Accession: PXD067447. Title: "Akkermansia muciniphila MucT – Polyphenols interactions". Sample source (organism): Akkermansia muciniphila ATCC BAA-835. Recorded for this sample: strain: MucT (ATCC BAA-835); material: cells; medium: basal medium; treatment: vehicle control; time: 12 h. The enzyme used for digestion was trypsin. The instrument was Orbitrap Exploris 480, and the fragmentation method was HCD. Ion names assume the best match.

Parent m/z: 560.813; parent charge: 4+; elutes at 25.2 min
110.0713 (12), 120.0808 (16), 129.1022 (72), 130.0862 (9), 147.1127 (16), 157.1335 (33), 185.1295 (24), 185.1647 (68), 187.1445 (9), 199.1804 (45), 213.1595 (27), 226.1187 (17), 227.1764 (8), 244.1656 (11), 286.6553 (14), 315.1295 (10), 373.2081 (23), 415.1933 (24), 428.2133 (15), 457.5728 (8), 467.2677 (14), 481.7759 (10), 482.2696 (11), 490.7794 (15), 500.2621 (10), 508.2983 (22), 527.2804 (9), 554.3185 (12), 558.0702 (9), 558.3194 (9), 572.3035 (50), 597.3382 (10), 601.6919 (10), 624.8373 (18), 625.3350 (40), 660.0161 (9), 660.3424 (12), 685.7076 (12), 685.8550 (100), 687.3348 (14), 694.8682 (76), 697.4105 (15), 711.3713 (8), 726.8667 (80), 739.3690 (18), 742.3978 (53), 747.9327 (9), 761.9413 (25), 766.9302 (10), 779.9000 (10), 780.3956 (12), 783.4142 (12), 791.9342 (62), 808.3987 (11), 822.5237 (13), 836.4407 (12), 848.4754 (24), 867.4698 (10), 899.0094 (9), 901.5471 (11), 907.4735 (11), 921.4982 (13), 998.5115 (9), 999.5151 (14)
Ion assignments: 147.1127 = y1 +K, 373.2081 = y3 +PE, 685.8550 = y12^2, 457.5728 = y12^3, 742.3978 = y13^2 +I, 791.9342 = y14^2 +V, 848.4754 = y15^2 +L, 213.1595 = b2 +LV, 129.1022 = y1-H2O, 130.0862 = y1-NH3, 783.4142 = y14-NH3^2, 527.2804 = b6-H2O, 185.1647 = a2, 120.0808 = imm(F)
Candidate: LVSGSTLVIPARPGDKFEPEK [90%]
Chemical formula: C101H166N26O31
Theoretical neutral mass: 2239.2212 Da
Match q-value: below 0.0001
From protein: Peptidoglycan-binding LysM (Amuc_0657, B2UPV9)
Observed mass: 2239.223 Da
Stretches of unproven order: L1-V2, S3-T6, P10-E18, P19-E20
Probable co-eluting peptide: REEPINKLAAVTRPLLPSKDPAQEK [z=5] - 415.1933 = b3, 572.3035 = y5, 687.3348 = y6, 739.3690 = b6, 867.4698 = b7, 999.5151 = y9